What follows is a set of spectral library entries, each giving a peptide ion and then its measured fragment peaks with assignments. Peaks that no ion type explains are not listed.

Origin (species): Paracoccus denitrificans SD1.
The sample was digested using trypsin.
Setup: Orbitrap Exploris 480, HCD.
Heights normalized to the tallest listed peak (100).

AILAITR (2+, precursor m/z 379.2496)
86.097 73 imm(L/I)
157.134 100 a2
158.092 1 y1-NH3
175.119 8 y1
185.128 41 b2
199.180 2 internal IL-CO
227.175 1 internal IL
259.140 6 y2-NH3
276.166 4 y2
287.189 3 y5²⁺
298.212 6 b3
369.249 1 b4
372.222 2 y3-NH3
389.250 18 y3
460.288 39 y4
556.344 1 y5-NH3
573.372 80 y5
Match confidence: 99%

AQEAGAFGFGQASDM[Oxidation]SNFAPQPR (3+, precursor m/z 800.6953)
175.119 8 y1
183.077 19 b2-NH3
186.087 8 internal GQ
200.103 40 b2
205.097 5 internal FG
226.118 7 internal PQ
235.074 3 internal M[Oxidation]S
249.143 9 y4²⁺
255.144 5 y2-NH3
257.123 4 internal GQA
258.108 5 internal QE
272.172 36 y2
311.134 8 b3-H2O
312.117 4 b3-NH3
329.146 27 b3
333.155 5 internal FGQ
383.156 3 b4-NH3
400.181 7 b4
400.230 4 y3
430.207 2 internal NFAP
440.178 11 b5-NH3
457.202 5 b5
497.283 100 y4
511.216 4 b6-NH3
528.242 14 b6
568.321 55 y5
675.309 7 b7
715.393 28 y6
732.330 5 b8
829.434 16 y7
879.401 7 b9
916.461 23 y8
1063.502 6 y9
1064.478 8 b11
1114.529 5 y10-CH4SO
1178.526 10 y10
1201.557 11 y11-CH4SO
1248.531 2 y11-NH3
1265.562 16 y11
1272.603 7 y12-CH4SO
1336.597 12 y12
Match confidence: 99%

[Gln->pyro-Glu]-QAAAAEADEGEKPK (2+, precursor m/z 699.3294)
129.102 14 y1-H2O
143.081 6 internal AA
201.088 9 internal AE
226.118 3 a3
244.165 25 y2
254.112 28 b3
272.124 12 internal AAE
297.156 35 a4
325.150 100 b4
368.191 3 a5
372.259 13 y3
396.188 45 b5
492.733 5 y9-H2O²⁺
501.739 3 y9²⁺
525.229 18 b6
537.260 14 y10²⁺
558.322 15 y5
572.779 13 y11²⁺
596.260 5 b7
687.364 18 y6
802.395 32 y7
873.429 62 y8
984.465 9 y9-H2O
1002.479 48 y9
1073.510 35 y10
Match confidence: 99%